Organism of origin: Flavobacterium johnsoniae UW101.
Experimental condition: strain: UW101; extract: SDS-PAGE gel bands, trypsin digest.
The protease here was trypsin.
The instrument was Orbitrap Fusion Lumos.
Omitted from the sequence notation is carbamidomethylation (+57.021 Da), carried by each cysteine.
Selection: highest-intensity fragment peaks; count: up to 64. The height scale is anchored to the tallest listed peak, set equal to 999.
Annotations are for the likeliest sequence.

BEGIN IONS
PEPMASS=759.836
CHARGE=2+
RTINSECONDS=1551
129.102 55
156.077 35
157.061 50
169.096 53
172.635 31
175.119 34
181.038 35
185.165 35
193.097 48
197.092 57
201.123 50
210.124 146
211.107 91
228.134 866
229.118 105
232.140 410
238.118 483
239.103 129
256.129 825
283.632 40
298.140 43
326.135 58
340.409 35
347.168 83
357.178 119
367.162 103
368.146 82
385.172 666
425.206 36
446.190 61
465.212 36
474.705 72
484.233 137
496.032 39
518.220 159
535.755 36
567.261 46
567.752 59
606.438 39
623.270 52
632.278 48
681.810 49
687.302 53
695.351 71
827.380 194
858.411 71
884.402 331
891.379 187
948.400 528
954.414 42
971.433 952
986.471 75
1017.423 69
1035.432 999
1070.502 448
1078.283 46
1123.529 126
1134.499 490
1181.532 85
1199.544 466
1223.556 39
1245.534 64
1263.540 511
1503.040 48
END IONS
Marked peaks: 175.119 = y1 +R, 232.140 = y2 +G, 347.168 = y3 +D, 891.379 = y7, 446.190 = y7 2+, 948.400 = y8 +G, 474.705 = y8 2+, 518.220 = y9 2+ +S, 1134.499 = y10 +V, 567.752 = y10 2+, 1263.540 = y11 +E, 632.278 = y11 2+, 681.810 = y12 2+ +V, 157.061 = b1 +(+42.01)-N, 256.129 = b2 +V, 385.172 = b3 +E, 567.261 = y5-CH4SO, 827.380 = y7-CH4SO, 884.402 = y8-CH4SO, 971.433 = y9-CH4SO, 1070.502 = y10-CH4SO, 535.755 = y10-CH4SO 2+, 1199.544 = y11-CH4SO, 1245.534 = y11-H2O, 623.270 = y11-H2O 2+, 238.118 = b2-H2O, 239.103 = b2-NH3, 367.162 = b3-H2O, 368.146 = b3-NH3, 228.134 = a2, 357.178 = a3, 201.123 = VE-CO internal, 211.107 = VE-H2O internal, 229.118 = VE internal
First choice: (+42.01)-NVEVSGPYM(+15.99)HDGR (prob. 50%)